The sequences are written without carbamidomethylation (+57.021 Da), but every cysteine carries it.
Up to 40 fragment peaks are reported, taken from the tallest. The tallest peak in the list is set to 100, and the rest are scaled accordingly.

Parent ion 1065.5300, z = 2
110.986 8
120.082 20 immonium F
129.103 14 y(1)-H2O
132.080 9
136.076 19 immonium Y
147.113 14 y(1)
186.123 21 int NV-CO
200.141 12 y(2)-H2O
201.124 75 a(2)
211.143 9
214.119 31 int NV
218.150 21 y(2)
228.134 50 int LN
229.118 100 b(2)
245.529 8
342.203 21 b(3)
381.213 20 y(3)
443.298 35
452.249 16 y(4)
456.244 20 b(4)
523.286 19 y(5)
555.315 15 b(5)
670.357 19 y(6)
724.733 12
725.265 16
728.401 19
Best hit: DLLNVANTDASQAFFAAYAK, very high, 99%
Mods: none | Molecular formula: C96H144N24O31 | Bond coverage: 10 of 19 | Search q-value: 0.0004

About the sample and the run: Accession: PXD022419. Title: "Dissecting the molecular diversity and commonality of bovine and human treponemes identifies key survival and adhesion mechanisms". Sample conditions: material: cell pellet. Peptides were generated by digestion with trypsin. Source instrument: Q Exactive.